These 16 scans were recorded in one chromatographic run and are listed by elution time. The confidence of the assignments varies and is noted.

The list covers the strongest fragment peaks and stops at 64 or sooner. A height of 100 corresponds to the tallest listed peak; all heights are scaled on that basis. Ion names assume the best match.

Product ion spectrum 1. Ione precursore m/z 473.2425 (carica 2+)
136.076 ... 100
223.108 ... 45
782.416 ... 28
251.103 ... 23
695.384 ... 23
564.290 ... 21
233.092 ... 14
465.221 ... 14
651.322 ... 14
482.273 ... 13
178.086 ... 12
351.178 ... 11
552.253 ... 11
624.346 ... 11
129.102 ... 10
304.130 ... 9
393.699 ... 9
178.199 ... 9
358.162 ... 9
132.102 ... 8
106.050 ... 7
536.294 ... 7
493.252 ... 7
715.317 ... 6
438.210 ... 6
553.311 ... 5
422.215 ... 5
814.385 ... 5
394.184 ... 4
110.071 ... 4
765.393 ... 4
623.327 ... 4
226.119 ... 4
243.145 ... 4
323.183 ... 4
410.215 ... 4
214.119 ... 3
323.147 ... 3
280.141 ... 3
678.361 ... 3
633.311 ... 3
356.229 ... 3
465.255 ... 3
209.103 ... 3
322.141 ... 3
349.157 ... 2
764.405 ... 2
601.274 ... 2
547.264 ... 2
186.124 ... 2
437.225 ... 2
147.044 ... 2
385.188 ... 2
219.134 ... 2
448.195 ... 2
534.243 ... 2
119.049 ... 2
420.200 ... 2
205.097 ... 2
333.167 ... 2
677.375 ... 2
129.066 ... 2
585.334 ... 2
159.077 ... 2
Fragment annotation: 132.102 y1+ | 482.273 y4+ | 553.311 y5+ | 624.346 y6+ | 695.384 y7+ | 782.416 y8+ | 251.103 b2+ | 322.141 b3+ | 601.274 b6+ | 715.317 b7+ | 358.162 b7++ | 814.385 b8+ | 678.361 y7-NH3+ | 764.405 y8-H2O+ | 765.393 y8-NH3+ | 233.092 b2-H2O+ | 304.130 b3-H2O+ | 349.157 b7-H2O++ | 223.108 a2+ | 159.077 int(SA) | 186.124 int(NV-CO) | 209.103 int(AH) | 214.119 int(NV) | 280.141 int(AAH) | 323.147 int(AHN) | 351.178 int(HNV) | 394.184 int(AAHN) | 422.215 int(AHNV) | 110.071 Imm-H | 136.076 Imm-Y
Ranked matches: {"YSAAAHNVL": "99%"}
Calculated mass: 944.4716 Da
Precursor mass error: -1.2 ppm
Species: Physcomitrium patens

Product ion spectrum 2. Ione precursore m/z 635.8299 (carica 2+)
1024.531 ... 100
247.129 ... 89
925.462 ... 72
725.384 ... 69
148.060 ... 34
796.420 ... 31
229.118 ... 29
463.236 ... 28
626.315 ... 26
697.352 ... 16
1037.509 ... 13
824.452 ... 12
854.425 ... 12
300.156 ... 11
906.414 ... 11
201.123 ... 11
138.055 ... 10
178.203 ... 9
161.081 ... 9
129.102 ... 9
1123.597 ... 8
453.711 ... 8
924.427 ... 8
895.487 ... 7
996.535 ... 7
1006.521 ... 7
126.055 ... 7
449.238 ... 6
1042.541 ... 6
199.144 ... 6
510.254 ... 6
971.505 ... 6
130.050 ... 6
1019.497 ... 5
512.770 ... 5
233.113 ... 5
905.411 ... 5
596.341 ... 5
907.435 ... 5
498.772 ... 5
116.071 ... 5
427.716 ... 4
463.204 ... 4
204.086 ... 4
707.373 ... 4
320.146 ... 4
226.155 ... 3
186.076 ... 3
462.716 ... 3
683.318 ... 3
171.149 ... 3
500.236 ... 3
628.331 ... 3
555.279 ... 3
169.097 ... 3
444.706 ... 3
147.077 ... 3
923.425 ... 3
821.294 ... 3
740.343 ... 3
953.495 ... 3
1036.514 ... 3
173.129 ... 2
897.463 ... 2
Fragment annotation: 148.060 y1+ | 247.129 y2+ | 971.505 y9+ | 1042.541 y10+ | 229.118 b2+ | 300.156 b3+ | 596.341 b6+ | 725.384 b7+ | 854.425 b8+ | 427.716 b8++ | 925.462 b9+ | 463.236 b9++ | 1024.531 b10+ | 512.770 b10++ | 1123.597 b11+ | 130.050 y1-H2O+ | 953.495 y9-H2O+ | 707.373 b7-H2O+ | 1006.521 b10-H2O+ | 201.123 a2+ | 897.463 a9+ | 996.535 a10+ | 169.097 int(AP) | 171.149 int(VV-CO) | 199.144 int(VV) | 226.155 int(PK) | 555.279 int(PKAEE) | 626.315 int(PKAEEA)
Ranked matches: {"VEAPKAEEAVVE": "98%"}
Calculated mass: 1269.6452 Da
Precursor mass error: +0.0 ppm

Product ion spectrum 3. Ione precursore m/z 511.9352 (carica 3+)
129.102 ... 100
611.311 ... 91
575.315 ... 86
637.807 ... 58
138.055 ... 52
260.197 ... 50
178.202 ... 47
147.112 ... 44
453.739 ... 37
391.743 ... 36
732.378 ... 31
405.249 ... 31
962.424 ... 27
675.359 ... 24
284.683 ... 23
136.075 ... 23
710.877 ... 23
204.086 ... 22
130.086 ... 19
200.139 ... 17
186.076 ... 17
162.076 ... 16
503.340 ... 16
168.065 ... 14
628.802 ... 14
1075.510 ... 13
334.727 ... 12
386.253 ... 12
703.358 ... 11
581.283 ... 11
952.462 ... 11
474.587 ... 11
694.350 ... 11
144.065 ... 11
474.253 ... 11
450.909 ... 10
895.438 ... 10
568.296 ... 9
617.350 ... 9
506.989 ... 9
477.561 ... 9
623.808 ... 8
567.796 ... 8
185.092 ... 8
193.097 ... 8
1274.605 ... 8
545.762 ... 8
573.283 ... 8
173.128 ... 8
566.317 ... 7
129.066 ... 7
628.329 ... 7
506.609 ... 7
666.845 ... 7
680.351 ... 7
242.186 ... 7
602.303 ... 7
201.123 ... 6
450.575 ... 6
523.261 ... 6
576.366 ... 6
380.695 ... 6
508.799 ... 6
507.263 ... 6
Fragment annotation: 147.112 y1+ | 260.197 y2+ | 453.739 y7++ | 567.796 y9++ | 611.311 y10++ | 675.359 y11++ | 450.575 y11+++ | 710.877 y12++ | 474.253 y12+++ | 185.092 b2+ | 628.329 b6+ | 573.283 b10++ | 1274.605 b11+ | 637.807 b11++ | 694.350 b12++ | 129.102 y1-H2O+ | 130.086 y1-NH3+ | 242.186 y2-H2O+ | 602.303 y5-NH3+ | 666.845 y11-NH3++ | 628.802 b11-H2O++ | 450.909 y11+++ M+1 | 474.587 y12+++ M+1 | 568.296 y9++ M+1
Ranked matches: {"[+42.0106]-AAKSVEMRETELK": "99%"}
Calculated mass: 1532.7868 Da
Precursor mass error: -2.0 ppm
Species: Physcomitrium patens

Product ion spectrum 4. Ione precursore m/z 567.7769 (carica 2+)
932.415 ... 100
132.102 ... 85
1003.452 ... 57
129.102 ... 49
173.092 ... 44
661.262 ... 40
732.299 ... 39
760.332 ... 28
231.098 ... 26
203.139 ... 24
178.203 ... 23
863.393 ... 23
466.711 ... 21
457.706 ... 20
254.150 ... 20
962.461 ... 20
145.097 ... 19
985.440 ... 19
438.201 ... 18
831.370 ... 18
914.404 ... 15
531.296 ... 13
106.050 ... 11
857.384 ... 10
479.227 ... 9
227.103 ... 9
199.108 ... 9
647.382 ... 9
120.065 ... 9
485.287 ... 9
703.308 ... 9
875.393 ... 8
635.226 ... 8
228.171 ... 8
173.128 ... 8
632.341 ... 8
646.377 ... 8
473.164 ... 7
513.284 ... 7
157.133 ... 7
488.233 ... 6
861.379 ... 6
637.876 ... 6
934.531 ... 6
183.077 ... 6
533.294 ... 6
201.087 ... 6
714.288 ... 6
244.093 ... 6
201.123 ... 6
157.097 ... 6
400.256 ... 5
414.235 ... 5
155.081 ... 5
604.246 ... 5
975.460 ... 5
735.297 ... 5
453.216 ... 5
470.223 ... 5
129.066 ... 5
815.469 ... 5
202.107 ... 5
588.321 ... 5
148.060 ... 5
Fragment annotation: 132.102 y1+ | 203.139 y2+ | 735.297 y8+ | 863.393 y9+ | 962.461 y10+ | 173.092 b2+ | 400.256 b4+ | 531.296 b5+ | 588.321 b6+ | 875.393 b9+ | 438.201 b9++ | 932.415 b10+ | 466.711 b10++ | 1003.452 b11+ | 155.081 b2-H2O+ | 254.150 b3-H2O+ | 513.284 b5-H2O+ | 857.384 b9-H2O+ | 914.404 b10-H2O+ | 457.706 b10-H2O++ | 985.440 b11-H2O+ | 145.097 a2+ | 975.460 a11+ | 129.066 int(GA) | 173.128 int(TV-CO) | 201.123 int(TV) | 228.171 int(VK) | 244.093 int(DGA)
Ranked matches: {"ATVKMGGDDGAL": "98%"}
Calculated mass: 1133.5387 Da
Precursor mass error: +0.5 ppm
Species: Physcomitrium patens

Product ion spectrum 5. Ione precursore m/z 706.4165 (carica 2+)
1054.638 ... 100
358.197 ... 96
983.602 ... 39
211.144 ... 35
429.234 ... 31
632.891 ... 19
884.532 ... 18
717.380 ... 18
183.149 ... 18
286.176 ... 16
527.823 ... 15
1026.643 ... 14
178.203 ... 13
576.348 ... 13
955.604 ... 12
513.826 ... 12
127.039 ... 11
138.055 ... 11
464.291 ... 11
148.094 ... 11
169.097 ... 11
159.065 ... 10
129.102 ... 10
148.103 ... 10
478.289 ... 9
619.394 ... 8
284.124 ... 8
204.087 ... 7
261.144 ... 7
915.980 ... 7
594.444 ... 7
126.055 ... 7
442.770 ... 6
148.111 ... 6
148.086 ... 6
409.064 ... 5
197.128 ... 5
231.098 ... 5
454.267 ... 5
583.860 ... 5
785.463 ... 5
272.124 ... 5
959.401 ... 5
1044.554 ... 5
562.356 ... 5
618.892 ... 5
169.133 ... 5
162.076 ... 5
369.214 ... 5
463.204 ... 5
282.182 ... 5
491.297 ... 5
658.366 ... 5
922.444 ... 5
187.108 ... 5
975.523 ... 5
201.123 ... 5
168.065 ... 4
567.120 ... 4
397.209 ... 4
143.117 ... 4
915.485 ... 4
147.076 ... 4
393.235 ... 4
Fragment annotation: 261.144 y2+ | 358.197 y3+ | 429.234 y4+ | 785.463 b8+ | 393.235 b8++ | 884.532 b9+ | 442.770 b9++ | 983.602 b10+ | 1054.638 b11+ | 527.823 b11++ | 576.348 b12++ | 632.891 b13++ | 955.604 a10+ | 1026.643 a11+ | 169.097 int(AP) | 183.149 int(PI-CO) | 211.144 int(PI) | 282.182 int(API)
Ranked matches: {"TGRATGKIVVAPIE": "90%"}
Calculated mass: 1410.8195 Da
Precursor mass error: -0.7 ppm
Species: Physcomitrium patens

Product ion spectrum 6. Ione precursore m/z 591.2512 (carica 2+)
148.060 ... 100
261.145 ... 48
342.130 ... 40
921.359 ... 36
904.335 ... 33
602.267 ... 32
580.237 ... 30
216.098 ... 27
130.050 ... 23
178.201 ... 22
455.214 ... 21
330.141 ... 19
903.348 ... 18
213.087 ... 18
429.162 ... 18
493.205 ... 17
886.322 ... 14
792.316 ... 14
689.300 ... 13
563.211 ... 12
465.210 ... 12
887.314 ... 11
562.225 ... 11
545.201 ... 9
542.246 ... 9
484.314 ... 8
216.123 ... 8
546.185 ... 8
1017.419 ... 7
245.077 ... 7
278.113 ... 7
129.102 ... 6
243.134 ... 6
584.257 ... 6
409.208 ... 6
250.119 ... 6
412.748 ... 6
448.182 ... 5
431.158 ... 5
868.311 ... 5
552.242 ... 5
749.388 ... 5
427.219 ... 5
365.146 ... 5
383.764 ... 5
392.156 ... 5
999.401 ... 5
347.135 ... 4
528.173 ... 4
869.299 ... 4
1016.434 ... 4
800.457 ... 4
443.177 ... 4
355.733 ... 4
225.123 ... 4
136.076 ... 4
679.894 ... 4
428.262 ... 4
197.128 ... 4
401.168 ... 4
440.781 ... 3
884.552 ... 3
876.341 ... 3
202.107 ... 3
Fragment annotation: 148.060 y1+ | 261.145 y2+ | 602.267 y5+ | 689.300 y6+ | 216.098 b2+ | 330.141 b3+ | 493.205 b4+ | 580.237 b5+ | 792.316 b7+ | 921.359 b8+ | 130.050 y1-H2O+ | 243.134 y2-H2O+ | 584.257 y5-H2O+ | 562.225 b5-H2O+ | 563.211 b5-NH3+ | 903.348 b8-H2O+ | 904.335 b8-NH3+ | 1016.434 b9-H2O+ | 1017.419 b9-NH3+ | 465.210 a4+ | 552.242 a5+ | 213.087 int(PD) | 245.077 int(DE) | 250.119 int(NY-CO) | 278.113 int(NY) | 342.130 int(PDE) | 347.135 int(NYS-H2O) | 365.146 int(NYS) | 392.156 int(NNY) | 429.162 int(SPDE) | 455.214 int(PDEL) | 136.076 Imm-Y
Ranked matches: {"TNNYSPDELE": "98%"}
Calculated mass: 1180.4884 Da
Precursor mass error: -0.5 ppm

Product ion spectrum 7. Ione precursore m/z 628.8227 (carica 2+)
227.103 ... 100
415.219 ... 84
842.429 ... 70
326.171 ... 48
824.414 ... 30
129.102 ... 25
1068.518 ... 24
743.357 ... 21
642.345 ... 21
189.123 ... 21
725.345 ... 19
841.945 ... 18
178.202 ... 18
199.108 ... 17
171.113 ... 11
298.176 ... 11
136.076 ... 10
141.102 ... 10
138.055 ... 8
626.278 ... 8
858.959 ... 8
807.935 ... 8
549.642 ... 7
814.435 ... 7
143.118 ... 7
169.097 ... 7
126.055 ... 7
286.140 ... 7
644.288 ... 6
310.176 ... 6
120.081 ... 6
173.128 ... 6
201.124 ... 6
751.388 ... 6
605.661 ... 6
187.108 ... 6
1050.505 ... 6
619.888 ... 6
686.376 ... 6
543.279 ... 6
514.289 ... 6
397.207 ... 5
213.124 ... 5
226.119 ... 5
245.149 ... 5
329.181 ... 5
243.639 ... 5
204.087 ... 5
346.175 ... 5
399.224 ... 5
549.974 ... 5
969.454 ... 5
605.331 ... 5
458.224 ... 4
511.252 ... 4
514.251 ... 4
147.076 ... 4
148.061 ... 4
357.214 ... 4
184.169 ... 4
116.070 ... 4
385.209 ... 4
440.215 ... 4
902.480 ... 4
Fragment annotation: 189.123 y2+ | 415.219 y4+ | 514.289 y5+ | 329.181 b3+ | 458.224 b4+ | 644.288 b6+ | 743.357 b7+ | 842.429 b8+ | 1068.518 b10+ | 171.113 y2-H2O+ | 397.207 y4-H2O+ | 440.215 b4-H2O+ | 511.252 b5-H2O+ | 626.278 b6-H2O+ | 725.345 b7-H2O+ | 824.414 b8-H2O+ | 1050.505 b10-H2O+ | 814.435 a8+ | 286.140 int(ADV) | 326.171 int(VPE) | 385.209 int(ADVV)
Ranked matches: {"EAKEADVVPEVA": "99%"}
Calculated mass: 1255.6296 Da
Precursor mass error: +1.0 ppm
Species: Physcomitrium patens

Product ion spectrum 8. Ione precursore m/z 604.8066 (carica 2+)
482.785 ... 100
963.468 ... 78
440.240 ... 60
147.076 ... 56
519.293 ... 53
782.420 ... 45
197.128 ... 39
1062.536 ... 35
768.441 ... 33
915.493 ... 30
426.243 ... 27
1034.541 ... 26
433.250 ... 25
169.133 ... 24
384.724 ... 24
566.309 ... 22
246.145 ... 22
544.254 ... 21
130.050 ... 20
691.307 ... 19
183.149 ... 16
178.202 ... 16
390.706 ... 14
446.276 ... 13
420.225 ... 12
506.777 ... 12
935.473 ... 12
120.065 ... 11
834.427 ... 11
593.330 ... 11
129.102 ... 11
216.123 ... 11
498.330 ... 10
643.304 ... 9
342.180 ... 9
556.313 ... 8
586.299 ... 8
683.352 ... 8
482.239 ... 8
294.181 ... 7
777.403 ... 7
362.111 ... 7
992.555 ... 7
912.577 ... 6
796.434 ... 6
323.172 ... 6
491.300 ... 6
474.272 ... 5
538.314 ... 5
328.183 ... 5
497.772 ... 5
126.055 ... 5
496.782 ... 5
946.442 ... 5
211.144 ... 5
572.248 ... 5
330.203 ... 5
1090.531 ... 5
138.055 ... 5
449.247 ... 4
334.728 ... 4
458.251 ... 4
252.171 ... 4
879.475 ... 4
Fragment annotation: 147.076 y1+ | 246.145 y2+ | 643.304 y6+ | 566.309 b4+ | 777.403 b6+ | 834.427 b7+ | 963.468 b8+ | 482.239 b8++ | 1062.536 b9+ | 130.050 y1-NH3+ | 946.442 b8-NH3+ | 538.314 a4+ | 935.473 a8+ | 1034.541 a9+
Ranked matches: {"YRVFPNGEVQ": "90%"}
Calculated mass: 1207.5986 Da
Precursor mass error: +0.1 ppm

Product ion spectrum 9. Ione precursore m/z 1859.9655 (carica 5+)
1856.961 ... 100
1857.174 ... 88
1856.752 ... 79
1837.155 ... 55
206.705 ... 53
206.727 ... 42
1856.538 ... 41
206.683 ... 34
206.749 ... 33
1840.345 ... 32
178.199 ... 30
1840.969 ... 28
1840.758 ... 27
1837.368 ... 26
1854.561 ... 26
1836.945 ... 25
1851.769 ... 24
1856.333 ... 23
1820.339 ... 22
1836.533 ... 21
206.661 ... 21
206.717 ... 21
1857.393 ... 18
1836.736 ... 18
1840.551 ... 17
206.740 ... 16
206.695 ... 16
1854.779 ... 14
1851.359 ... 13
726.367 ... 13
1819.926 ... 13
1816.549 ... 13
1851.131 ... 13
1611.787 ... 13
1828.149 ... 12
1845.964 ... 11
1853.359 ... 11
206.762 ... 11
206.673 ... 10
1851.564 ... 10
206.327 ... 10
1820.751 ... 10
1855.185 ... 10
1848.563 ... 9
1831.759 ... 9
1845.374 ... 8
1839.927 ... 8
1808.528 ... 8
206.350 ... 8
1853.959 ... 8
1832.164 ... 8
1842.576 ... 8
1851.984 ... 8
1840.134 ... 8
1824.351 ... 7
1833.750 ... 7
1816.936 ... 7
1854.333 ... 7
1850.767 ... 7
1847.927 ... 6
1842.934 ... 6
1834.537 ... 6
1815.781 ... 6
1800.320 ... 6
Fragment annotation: no assignments
Ranked matches: no confident match

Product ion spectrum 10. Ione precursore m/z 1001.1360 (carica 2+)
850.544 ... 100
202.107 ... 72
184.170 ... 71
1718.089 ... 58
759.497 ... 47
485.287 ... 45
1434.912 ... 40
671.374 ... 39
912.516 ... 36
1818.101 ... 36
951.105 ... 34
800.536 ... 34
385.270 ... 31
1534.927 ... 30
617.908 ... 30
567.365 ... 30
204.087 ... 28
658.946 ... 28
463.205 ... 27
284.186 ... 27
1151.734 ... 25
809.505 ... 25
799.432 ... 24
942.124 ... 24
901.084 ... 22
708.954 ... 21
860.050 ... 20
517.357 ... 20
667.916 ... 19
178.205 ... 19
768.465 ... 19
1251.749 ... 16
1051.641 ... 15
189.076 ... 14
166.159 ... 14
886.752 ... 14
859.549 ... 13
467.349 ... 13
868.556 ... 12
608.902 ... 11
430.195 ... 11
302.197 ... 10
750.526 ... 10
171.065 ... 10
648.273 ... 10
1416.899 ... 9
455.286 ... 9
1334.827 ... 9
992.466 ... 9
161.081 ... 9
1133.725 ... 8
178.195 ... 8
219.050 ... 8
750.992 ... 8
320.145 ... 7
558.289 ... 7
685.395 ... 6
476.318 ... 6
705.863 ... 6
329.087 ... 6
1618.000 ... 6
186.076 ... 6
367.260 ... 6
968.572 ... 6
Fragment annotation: no assignments
Ranked matches: not identified

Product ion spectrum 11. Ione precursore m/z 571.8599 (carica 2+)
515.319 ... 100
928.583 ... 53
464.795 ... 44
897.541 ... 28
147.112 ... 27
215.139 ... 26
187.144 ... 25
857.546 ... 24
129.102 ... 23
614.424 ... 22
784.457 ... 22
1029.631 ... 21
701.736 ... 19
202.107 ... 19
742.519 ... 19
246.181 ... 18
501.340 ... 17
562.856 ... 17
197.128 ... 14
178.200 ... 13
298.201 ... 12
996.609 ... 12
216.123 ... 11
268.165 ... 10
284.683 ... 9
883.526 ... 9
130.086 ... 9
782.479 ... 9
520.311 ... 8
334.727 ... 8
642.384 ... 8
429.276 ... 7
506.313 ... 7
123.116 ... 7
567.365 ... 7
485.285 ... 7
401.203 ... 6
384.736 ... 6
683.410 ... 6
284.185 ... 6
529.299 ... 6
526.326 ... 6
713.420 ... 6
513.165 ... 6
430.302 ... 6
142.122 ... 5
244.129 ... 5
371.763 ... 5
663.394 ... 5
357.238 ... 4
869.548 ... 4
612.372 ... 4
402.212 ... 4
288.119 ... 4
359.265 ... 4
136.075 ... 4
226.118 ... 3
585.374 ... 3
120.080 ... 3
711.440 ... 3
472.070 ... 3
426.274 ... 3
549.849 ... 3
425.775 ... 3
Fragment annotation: 147.112 y1+ | 246.181 y2+ | 359.265 y3+ | 430.302 y4+ | 501.340 y5+ | 614.424 y6+ | 742.519 y7+ | 371.763 y7++ | 857.546 y8+ | 429.276 y8++ | 928.583 y9+ | 464.795 y9++ | 1029.631 y10+ | 515.319 y10++ | 215.139 b2+ | 401.203 b4+ | 529.299 b5+ | 642.384 b6+ | 713.420 b7+ | 784.457 b8+ | 897.541 b9+ | 996.609 b10+ | 129.102 y1-H2O+ | 130.086 y1-NH3+ | 506.313 y10-H2O++ | 197.128 b2-H2O+ | 268.165 b3-H2O+ | 187.144 a2+ | 869.548 a9+ | 562.856 precursor-H2O++ | 244.129 int(DK) | 288.119 int(TAD)
Ranked matches: {"ITADKIAALVK": "99%"}
Calculated mass: 1141.7071 Da
Precursor mass error: -1.6 ppm

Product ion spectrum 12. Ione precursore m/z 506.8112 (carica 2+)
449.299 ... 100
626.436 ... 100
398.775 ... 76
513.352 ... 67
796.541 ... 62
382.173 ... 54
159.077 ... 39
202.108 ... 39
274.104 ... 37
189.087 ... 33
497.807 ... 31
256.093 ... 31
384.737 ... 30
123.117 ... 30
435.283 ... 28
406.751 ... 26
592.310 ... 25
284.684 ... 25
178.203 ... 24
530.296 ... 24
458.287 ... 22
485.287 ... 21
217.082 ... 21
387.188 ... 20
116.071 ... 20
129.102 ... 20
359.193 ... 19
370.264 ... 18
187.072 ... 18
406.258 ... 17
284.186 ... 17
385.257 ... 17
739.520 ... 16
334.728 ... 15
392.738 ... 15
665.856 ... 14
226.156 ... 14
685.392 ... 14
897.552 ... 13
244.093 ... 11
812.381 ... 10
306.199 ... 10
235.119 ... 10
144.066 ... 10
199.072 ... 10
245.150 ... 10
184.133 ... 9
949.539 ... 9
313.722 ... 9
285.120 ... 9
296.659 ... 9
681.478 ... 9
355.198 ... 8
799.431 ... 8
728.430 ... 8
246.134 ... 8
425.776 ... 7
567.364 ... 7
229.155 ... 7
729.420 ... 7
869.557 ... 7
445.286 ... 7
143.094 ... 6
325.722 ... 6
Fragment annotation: 116.071 y1+ | 229.155 y2+ | 385.257 y3+ | 513.352 y4+ | 626.436 y5+ | 313.722 y5++ | 739.520 y6+ | 370.264 y6++ | 796.541 y7+ | 398.775 y7++ | 449.299 y8++ | 217.082 b2+ | 274.104 b3+ | 387.188 b4+ | 392.738 b7++ | 897.552 b8+ | 199.072 b2-H2O+ | 256.093 b3-H2O+ | 189.087 a2+ | 359.193 a4+ | 869.557 a8+ | 497.807 precursor-H2O++ | 159.077 int(TG)
Ranked matches: {"DTGLLKRLP": "99%"}
Calculated mass: 1011.6077 Da
Precursor mass error: +0.2 ppm
Species: Physcomitrium patens

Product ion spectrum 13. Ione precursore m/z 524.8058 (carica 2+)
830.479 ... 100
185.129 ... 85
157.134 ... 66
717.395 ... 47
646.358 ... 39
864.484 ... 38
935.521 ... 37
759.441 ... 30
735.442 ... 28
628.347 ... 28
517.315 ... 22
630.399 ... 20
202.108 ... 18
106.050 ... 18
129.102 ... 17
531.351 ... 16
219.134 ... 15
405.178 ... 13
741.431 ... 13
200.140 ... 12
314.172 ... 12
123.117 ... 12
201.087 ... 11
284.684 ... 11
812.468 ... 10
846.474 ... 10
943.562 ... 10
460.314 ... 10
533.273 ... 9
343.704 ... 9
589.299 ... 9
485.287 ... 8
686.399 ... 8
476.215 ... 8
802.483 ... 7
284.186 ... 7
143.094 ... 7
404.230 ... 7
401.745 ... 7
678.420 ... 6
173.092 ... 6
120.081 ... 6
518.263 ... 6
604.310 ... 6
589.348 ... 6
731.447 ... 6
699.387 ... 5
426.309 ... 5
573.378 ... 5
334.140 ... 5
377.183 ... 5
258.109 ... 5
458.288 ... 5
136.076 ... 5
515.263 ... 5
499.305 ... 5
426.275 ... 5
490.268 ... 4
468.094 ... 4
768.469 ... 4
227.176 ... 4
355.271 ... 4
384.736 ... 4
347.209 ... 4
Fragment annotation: 106.050 y1+ | 219.134 y2+ | 460.314 y4+ | 531.351 y5+ | 678.420 y6+ | 735.442 y7+ | 864.484 y8+ | 935.521 y9+ | 185.129 b2+ | 314.172 b3+ | 518.263 b5+ | 589.299 b6+ | 717.395 b7+ | 830.479 b8+ | 943.562 b9+ | 846.474 y8-H2O+ | 699.387 b7-H2O+ | 812.468 b8-H2O+ | 157.134 a2+ | 490.268 a5+ | 802.483 a8+ | 173.092 int(AE-CO) | 200.140 int(AK) | 201.087 int(AE) | 227.176 int(II) | 258.109 int(AEG) | 334.140 int(EGF) | 347.209 int(FAK) | 355.271 int(KII) | 404.230 int(GFAK) | 405.178 int(AEGF) | 426.309 int(AKII) | 120.081 Imm-F
Ranked matches: {"IAEGFAKIIS": "99%"}
Calculated mass: 1047.5964 Da
Precursor mass error: +0.6 ppm
Species: Physcomitrium patens

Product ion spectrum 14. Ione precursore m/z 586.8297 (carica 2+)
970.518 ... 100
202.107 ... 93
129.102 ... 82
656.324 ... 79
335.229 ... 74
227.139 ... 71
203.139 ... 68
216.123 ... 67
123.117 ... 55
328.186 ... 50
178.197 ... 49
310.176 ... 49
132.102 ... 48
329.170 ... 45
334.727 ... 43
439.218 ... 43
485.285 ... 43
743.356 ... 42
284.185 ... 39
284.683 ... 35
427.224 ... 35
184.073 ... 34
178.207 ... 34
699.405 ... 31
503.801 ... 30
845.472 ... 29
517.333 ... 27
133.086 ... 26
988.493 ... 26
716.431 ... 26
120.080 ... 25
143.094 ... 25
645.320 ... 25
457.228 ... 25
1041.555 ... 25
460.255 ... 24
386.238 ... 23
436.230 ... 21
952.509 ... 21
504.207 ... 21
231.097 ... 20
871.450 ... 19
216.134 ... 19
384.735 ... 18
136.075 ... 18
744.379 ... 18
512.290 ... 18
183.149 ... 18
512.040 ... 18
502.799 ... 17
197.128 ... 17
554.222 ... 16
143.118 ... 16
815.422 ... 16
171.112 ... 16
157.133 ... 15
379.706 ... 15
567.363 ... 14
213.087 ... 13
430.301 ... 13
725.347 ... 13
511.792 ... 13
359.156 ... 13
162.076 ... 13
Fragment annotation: 132.102 y1+ | 203.139 y2+ | 430.301 y4+ | 517.333 y5+ | 716.431 y7+ | 845.472 y8+ | 227.139 b2+ | 328.186 b3+ | 457.228 b4+ | 656.324 b6+ | 743.356 b7+ | 871.450 b8+ | 436.230 b8++ | 970.518 b9+ | 1041.555 b10+ | 699.405 y7-NH3+ | 310.176 b3-H2O+ | 439.218 b4-H2O+ | 725.347 b7-H2O+ | 427.224 b8-H2O++ | 952.509 b9-H2O+ | 359.156 int(TEQ) | 386.238 int(ASKV)
Ranked matches: {"[+42.0106]-ALTEQASKVAL": "99%"}
Calculated mass: 1171.6449 Da
Precursor mass error: -0.0 ppm

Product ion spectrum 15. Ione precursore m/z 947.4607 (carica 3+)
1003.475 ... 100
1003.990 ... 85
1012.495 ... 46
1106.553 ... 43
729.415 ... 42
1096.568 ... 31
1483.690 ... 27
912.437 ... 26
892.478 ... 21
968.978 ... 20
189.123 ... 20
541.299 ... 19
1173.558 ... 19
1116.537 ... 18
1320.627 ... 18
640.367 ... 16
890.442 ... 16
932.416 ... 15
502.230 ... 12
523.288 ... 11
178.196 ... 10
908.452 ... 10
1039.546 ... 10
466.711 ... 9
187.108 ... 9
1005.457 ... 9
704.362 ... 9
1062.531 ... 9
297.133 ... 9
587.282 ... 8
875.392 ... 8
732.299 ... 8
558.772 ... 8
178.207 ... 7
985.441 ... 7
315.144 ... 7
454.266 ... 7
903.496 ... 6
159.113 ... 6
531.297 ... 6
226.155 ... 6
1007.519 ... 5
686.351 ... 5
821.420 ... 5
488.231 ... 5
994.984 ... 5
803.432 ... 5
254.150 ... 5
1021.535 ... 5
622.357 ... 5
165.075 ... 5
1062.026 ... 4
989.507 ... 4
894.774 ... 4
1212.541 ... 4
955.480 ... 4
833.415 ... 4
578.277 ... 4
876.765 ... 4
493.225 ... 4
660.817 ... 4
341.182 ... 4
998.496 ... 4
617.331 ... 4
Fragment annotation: no assignments
Ranked matches: no confident match

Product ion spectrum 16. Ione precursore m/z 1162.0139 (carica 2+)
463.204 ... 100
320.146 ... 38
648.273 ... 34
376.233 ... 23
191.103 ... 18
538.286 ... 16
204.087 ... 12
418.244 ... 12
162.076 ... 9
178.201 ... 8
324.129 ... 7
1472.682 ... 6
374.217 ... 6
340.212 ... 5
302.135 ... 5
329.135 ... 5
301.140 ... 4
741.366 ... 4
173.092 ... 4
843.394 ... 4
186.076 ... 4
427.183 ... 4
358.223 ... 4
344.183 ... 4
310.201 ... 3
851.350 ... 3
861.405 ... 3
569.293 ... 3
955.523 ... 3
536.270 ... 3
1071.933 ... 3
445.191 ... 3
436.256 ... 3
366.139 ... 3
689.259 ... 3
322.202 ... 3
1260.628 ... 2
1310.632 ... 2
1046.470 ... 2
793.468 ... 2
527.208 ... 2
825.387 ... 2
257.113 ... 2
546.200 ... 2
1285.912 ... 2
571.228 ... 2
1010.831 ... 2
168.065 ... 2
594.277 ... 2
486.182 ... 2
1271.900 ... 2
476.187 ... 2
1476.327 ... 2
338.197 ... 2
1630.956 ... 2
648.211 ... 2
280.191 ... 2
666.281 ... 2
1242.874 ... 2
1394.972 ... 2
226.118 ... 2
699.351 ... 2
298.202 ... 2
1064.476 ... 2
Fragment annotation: no assignments
Ranked matches: no peptide assigned

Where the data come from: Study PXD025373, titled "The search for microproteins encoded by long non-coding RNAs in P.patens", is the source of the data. The sample was sourced from Physcomitrium patens. Recorded for this sample: material: gametophore; extract: endogenous peptides. These are peptides measured without any protease digest. MS2 spectra: HCD, acquired on Q Exactive HF.